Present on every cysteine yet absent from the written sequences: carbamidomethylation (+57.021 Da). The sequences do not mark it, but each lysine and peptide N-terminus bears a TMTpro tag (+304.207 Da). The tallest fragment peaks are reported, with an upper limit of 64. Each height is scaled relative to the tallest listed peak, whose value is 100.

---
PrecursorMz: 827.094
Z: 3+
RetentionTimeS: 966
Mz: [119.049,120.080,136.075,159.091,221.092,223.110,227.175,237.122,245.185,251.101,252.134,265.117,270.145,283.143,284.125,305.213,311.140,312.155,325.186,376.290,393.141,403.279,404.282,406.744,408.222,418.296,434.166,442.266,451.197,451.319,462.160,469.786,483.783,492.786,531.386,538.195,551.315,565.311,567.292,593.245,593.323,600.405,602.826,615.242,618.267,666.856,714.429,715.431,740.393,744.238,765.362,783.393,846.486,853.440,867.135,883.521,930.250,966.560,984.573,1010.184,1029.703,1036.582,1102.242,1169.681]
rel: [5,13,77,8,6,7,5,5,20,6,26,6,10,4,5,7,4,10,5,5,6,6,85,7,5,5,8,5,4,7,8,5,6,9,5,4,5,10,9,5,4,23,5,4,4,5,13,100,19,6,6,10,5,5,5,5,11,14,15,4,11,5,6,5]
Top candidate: VPVDPATYGQFYGGDSYIIL
How sure: fairly confident
Mods: only the fixed ones
Backbone bonds with an ion: 6 of 19
Measured neutral mass: 2478.260 Da
Order taken from the database: P2-V3, P5-A6, Y8-I18
Ions assigned: y2 +IL = 245.185, b1 +V = 404.282, b3 +PV = 600.405, b4 +D = 715.431, b6 +PA = 883.521, b7 +T = 984.573, y2-H2O = 227.175, b7-H2O = 966.560, a1 = 376.290, internal-YG = 221.092, internal-TY-CO = 237.122, internal-SY = 251.101, internal-PAT-H2O = 252.134, internal-TY = 265.117, internal-PAT = 270.145, internal-FY-CO = 283.143, internal-DPA = 284.125, internal-FY = 311.140, internal-PVD = 312.155, internal-YGGD = 393.141, Imm-F = 120.080, Imm-Y = 136.075, cleaved tag = 305.213

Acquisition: Species sampled: Homo sapiens. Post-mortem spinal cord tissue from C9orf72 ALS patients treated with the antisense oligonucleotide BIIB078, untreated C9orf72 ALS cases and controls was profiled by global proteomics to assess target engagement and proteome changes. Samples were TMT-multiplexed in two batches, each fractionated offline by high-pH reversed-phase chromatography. Sample details: run type: fraction series; material: spinal cord tissue; extract: high-pH reversed-phase peptide fraction; fraction: 87. Digested with trypsin. For these measurements the instrument was Orbitrap Astral and fragmentation was done by HCD.